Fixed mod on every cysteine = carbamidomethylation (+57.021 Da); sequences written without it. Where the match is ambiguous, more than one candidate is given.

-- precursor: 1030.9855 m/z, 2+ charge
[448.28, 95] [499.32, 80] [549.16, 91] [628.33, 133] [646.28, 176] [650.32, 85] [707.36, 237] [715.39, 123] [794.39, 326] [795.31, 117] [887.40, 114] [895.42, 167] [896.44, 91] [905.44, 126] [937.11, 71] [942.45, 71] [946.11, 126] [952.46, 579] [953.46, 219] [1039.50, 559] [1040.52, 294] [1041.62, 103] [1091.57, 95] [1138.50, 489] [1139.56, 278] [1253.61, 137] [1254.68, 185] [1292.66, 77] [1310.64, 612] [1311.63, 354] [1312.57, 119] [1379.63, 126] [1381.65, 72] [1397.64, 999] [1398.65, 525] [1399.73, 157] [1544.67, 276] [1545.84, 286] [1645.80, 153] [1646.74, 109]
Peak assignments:
* 448.28 = y4
* 549.16 = y5 +T
* 650.32 = y6 +T
* 707.36 = y7 +G
* 794.39 = y8 +S
* 952.46 = y10 +GT
* 1039.50 = y11 +S
* 1138.50 = y12 +V
* 1253.61 = y13 +D
* 1310.64 = y14 +G
* 1397.64 = y15 +S
* 1544.67 = y16 +F
* 1645.80 = y17 +T
* 946.11 = y20^2 +TGS
* 1292.66 = y14-18
* 1379.63 = y15-18
* 937.11 = y20-18^2
* 499.32 = b6-18
* 646.28 = b7-18
* 905.44 = b10-18
* 1091.57 = b12-18
* 895.42 = y9 or a10
* 795.31 = y8 iso1
* 953.46 = y10 iso1
* 1040.52 = y11 iso1
* 1139.56 = y12 iso1
* 1311.63 = y14 iso1
* 1398.65 = y15 iso1
* 1545.84 = y16 iso1
* 1646.74 = y17 iso1
Leading candidate: LGTGSTFSGDVSGTSGTTSVDK
Certainty: confident, 99%
Alternative assignments: none found
Elemental formula: C84H137N23O37
Monoisotopic mass: 2059.9546 Da
Error: +0.9 ppm
Source protein: Cell wall surface anchor family protein (Bd1712, Q6MMC4)
Position in protein: 703-724
Protein's organism: Bdellovibrio bacteriovorus
Order not shown by the fragments: L1-G2, T3-S5, G13-T14, S19-K22

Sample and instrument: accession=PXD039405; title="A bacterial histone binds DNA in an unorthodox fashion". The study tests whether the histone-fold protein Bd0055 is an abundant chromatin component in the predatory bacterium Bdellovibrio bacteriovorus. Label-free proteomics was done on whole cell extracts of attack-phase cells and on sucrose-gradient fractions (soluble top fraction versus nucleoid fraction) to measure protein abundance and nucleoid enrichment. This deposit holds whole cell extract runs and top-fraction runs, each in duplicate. Conditions of this sample: organism: Bdellovibrio bacteriovorus; material: cells; extract: sucrose gradient top fraction (soluble cytosolic proteins); method: LTQ Orbitrap Velos, CID, 120 min stepped gradient. Digestion protease: trypsin. MS2 fragmentation method: CID. Fragment tolerance: 0.5 m/z.